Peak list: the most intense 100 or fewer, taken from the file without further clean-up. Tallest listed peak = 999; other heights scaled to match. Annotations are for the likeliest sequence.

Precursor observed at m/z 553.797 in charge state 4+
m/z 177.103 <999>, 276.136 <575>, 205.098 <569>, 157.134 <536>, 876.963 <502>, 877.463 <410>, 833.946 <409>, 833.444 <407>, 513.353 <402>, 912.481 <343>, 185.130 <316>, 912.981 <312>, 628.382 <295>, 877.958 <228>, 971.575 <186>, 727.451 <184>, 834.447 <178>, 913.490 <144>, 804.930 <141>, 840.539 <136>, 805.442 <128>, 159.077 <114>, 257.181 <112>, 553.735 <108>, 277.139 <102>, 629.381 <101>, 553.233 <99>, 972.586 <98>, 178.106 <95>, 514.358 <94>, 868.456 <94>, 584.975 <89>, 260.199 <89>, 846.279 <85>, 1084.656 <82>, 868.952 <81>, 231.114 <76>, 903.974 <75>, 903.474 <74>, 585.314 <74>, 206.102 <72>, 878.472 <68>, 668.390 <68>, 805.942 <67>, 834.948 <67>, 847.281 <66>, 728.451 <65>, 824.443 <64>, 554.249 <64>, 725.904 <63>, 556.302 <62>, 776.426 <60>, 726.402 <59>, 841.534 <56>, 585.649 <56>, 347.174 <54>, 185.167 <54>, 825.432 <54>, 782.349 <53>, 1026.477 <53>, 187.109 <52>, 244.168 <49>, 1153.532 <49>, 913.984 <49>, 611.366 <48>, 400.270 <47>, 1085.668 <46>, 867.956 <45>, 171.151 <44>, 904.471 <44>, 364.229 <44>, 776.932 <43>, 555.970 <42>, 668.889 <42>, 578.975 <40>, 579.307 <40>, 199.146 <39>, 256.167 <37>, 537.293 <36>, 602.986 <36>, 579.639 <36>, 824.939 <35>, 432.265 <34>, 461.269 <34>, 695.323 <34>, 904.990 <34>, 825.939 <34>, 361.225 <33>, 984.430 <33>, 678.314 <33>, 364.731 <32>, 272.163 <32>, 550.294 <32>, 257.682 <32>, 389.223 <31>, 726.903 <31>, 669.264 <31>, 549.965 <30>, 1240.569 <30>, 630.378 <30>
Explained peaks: y2 +PK at 244.168, y3 +R at 400.270, y4 +L at 513.353, y4++ at 257.181, y5 +D at 628.382, y6 +V at 727.451, y6++ at 364.229, y7 +L at 840.539, y8 +M at 971.575, y9 +L at 1084.656, y10++ +H at 611.366, y11++ +N at 668.390, y12++ +D at 725.904, y13++ +T at 776.426, y14++ +G at 804.930, y15++ +G at 833.444, y15+++ at 555.970, y16++ +S at 876.963, y16+++ at 584.975, y17++ +A at 912.481, b2 +GF at 205.098, b3 +A at 276.136, b4 +I at 389.223, y15-H2O++ at 824.443, y16-H2O++ at 867.956, y16-NH3++ at 868.456, y17-H2O++ at 903.474, b14-NH3++ at 678.314, a2 at 177.103, a4 at 361.225, AI-CO internal at 157.134, AS internal at 159.077, AI internal at 185.130, AIA internal at 256.167, IAS internal at 272.163, a2 isotope at 178.106, b2 isotope at 206.102, y4++ isotope at 257.682, b3 isotope at 277.139, y6++ isotope at 364.731, y4 isotope at 514.358, y15+++ isotope at 556.302, y16+++ isotope at 585.314, y16+++ 2nd isotope at 585.649, y5 isotope at 629.381, y11++ isotope at 668.889, y12++ isotope at 726.402, y12++ 2nd isotope at 726.903, y6 isotope at 728.451, y13++ isotope at 776.932, y15-H2O++ isotope at 824.939, y15++ isotope at 833.946, y15++ 2nd isotope at 834.447, y15++ 3rd isotope at 834.948, y16-NH3++ isotope at 868.952, y16++ isotope at 877.463, y16++ 2nd isotope at 877.958, y17-H2O++ isotope at 903.974, y17-H2O++ 2nd isotope at 904.471, y17++ isotope at 912.981, y17++ 2nd isotope at 913.490, y17++ 3rd isotope at 913.984, y8 isotope at 972.586, y9 isotope at 1085.668
Matches: {"GFAIASGGTDNHLMLVDLRPK": 0.99}
Mods: none
Theoretical neutral mass: 2211.1470 Da
Explained intensity: 84%
Bonds covered: 18 of 20
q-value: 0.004
From protein: Serine hydroxymethyltransferase (glyA, A0A1I3W5L3)
Neutral mass: 2211.159 Da

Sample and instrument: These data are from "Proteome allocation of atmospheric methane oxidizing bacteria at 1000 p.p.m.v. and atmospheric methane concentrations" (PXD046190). Species listed for the study: Methylocystis rosea SV97 and Methylocapsa palsarum. Recorded for this sample: strain: MG08; material: cells from filter culture. Peptides were produced with trypsin as the protease. Spectra were acquired by HCD fragmentation; the instrument was Orbitrap Exploris 480.